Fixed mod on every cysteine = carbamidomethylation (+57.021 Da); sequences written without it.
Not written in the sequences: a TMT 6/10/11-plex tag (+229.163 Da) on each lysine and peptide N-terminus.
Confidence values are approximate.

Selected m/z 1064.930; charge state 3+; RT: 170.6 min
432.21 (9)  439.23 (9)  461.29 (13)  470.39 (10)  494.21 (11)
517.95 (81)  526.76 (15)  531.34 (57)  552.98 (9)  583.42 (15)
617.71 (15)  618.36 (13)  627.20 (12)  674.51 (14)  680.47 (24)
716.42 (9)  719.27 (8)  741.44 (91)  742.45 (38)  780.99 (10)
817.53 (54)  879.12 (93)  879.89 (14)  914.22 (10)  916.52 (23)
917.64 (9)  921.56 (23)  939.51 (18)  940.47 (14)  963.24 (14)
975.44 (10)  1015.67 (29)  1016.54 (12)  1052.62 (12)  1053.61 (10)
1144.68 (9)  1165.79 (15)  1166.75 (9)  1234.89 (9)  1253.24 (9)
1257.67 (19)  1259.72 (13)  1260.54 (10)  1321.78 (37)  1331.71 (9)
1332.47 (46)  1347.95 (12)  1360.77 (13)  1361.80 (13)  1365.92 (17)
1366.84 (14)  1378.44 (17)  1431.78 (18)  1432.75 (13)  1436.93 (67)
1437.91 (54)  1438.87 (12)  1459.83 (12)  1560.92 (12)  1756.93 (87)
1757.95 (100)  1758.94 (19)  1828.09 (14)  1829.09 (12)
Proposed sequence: TTVPLPTLLSLAPVEATDEVVHQIYTR
Probability: 0.99
Molecular formula: C142[13C]4H239N34[15N]O44 | Share of listed intensity explained: 73% | Cleavages seen: 18 of 26 | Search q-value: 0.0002 | Protein: Long-chain primary alcohol dehydrogenase AdhA (PAPYR_3614, A0ABQ8UM26) | Species: Paratrimastix pyriformis | Observed mass: 3191.768 Da
Fragment ions: 1757.95 (y15 isotope), 879.12 (y15++), 741.44 (b5), 1756.93 (y15), 1436.93 (b12), 531.34 (b3), 1437.91 (b12 isotope), 817.53 (y6), 742.45 (b5 isotope), 1015.67 (y8), 680.47 (y5), 916.52 (y7), 921.56 (b7-H2O or y25+++), 1257.67 (b22++), 939.51 (b7), 1431.78 (y12), 1365.92 (b11), 583.42 (b9++), 1165.79 (b9), 1828.09 (y16), 940.47 (b7 isotope), 1366.84 (b11 isotope), 1361.80 (y11 isotope), 1432.75 (y12 isotope), 1259.72 (y10), 1360.77 (y11), 1560.92 (y13), 1052.62 (b8), 1016.54 (y8 isotope), 1829.09 (y16 isotope), 1347.95 (b11-H2O), 1053.61 (b8 isotope), 1260.54 (y10 isotope), 780.99 (y13++), 439.23 (y3), 716.42 (y12++), 917.64 (y7 isotope), 1331.71 (y24++), 1234.89 (b10-H2O), 432.21 (b2), 1166.75 (b9 isotope), 1144.68 (y9)

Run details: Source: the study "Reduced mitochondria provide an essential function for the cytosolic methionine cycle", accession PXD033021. The origin of the sample is Paratrimastix pyriformis. Conditions of this sample: material: cells; tmt channels: differential centrifugation subcellular fractions (LOPIT). Digestion enzyme: trypsin. The peptide ions were fragmented by CID; the mass spectrometer was Orbitrap Fusion. Low-resolution MS/MS; allow 0.5 m/z on fragment masses.